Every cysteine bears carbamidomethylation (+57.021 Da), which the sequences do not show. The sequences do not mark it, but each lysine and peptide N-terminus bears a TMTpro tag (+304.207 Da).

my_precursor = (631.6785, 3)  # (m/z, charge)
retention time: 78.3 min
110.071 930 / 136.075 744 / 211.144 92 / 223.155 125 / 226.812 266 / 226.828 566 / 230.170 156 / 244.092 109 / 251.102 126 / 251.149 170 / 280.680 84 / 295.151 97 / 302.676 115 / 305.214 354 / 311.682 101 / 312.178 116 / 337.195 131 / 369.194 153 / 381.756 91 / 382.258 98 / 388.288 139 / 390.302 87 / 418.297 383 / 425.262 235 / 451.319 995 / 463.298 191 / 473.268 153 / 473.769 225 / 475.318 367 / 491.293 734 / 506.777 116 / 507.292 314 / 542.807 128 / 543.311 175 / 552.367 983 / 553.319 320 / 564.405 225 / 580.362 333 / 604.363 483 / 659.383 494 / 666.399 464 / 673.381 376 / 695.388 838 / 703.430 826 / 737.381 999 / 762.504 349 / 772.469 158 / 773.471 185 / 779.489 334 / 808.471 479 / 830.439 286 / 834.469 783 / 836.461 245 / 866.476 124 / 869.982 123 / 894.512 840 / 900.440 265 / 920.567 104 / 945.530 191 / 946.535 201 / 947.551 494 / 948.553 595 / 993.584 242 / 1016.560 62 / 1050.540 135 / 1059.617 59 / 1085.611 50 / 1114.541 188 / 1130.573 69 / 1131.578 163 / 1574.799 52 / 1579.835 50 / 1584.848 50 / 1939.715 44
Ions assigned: {"312.178": "y2 +HR", "425.262": "y3 +I", "553.319": "y4 +Q", "666.399": "y5 +L", "779.489": "y6 +I", "894.512": "y7 +D", "993.584": "y8 +V", "418.297": "b1 +L", "475.318": "b2 +G", "737.381": "b4 +M[Oxidation]D", "900.440": "b5 +Y", "1114.541": "b7 +VD", "295.151": "y2-17", "673.381": "b4-64", "1050.540": "b7-64", "390.302": "a1", "110.071": "imm H", "136.075": "imm Y", "305.214": "cleaved tag"}
Candidate peptides: {"LGM[Oxidation]DYVDILQIHR": "99%"}
Chemical formula: C78[13C]7H138N20[15N]2O24S; Explained intensity: 34%; Backbone bonds with an ion: 10 of 12; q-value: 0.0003

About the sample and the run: The digesting enzyme was trypsin. The spectra were recorded on Orbitrap Fusion Lumos.